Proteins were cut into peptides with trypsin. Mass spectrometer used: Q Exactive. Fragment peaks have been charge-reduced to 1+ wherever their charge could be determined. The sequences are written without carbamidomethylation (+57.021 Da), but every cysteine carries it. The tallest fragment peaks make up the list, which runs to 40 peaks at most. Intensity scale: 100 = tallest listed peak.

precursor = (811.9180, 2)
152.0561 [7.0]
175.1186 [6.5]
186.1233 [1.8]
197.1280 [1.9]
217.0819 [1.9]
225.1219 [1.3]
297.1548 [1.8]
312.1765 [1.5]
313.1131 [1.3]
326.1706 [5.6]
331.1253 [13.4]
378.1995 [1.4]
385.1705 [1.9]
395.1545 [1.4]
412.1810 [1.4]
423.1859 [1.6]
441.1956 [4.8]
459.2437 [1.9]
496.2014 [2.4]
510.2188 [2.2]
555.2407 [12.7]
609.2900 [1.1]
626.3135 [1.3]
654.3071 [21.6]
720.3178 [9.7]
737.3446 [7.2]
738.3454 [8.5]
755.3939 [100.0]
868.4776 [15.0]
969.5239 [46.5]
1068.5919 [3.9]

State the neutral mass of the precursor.
In daltons, 1621.821, from (m/z − 1.00728) × 2.

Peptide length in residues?
A total of 14 residues.

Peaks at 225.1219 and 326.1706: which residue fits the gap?
The peaks are 101.0487 apart, matching threonine (T) with residue mass 101.0477.

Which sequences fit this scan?
[Gln->pyro-Glu]-QITDNVTIPAQFHR (prob. 99%)

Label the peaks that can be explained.
175.12 is y1, 197.13 is a2, 217.08 is int TD, 225.12 is b2, 297.15 is int PAQ, 312.18 is y2, 313.11 is int TDN-H2O, 326.17 is b3, 331.13 is int TDN, 423.19 is b4-H2O, 441.20 is b4, 459.24 is y3, 555.24 is b5, 626.31 is a6, 654.31 is b6, 737.34 is b7-H2O, 755.39 is y6, 868.48 is y7, 969.52 is y8, 1068.59 is y9